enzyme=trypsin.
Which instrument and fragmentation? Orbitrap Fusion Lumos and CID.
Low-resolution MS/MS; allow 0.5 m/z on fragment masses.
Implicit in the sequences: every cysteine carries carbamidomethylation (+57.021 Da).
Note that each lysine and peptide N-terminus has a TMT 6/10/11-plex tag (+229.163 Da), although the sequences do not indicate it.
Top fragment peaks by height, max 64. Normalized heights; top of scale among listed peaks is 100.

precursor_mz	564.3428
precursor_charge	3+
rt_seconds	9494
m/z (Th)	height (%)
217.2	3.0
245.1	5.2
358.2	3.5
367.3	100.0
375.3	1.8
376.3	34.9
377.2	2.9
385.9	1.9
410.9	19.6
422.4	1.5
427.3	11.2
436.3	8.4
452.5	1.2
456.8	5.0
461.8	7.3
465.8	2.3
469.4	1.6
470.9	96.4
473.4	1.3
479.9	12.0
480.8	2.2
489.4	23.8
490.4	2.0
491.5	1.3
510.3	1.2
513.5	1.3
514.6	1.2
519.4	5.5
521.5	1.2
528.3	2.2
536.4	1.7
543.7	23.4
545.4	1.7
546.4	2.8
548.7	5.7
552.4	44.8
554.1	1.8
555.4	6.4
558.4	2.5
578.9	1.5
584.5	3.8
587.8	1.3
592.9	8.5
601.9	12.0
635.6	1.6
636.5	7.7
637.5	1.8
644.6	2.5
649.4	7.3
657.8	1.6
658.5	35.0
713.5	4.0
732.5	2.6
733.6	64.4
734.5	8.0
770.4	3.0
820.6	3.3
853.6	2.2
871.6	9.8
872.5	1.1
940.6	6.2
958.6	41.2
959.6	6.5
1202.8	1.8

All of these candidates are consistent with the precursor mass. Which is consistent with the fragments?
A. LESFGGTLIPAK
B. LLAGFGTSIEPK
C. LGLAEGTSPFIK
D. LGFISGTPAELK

C

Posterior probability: 0.99
Interpreted peaks: 376.3 (y1+), 489.4 (y2+), 636.5 (y3+), 733.6 (y4+), 367.3 (y4++), 820.6 (y5+), 410.9 (y5++), 513.5 (b3+), 584.5 (b4+), 713.5 (b5+), 770.4 (b6+), 871.6 (b7+), 436.3 (b7++), 958.6 (b8+), 479.9 (b8++), 528.3 (b9++), 1202.8 (b10+), 601.9 (b10++), 658.5 (b11++), 853.6 (b7-H2O+), 427.3 (b7-H2O++), 940.6 (b8-H2O+), 470.9 (b8-H2O++), 519.4 (b9-H2O++), 592.9 (b10-H2O++), 649.4 (b11-H2O++), 558.4 (precursor-H2O+++), 377.2 (y1+ 13C), 490.4 (y2+ 13C), 637.5 (y3+ 13C), 734.5 (y4+ 13C), 872.5 (b7+ 13C), 959.6 (b8+ 13C)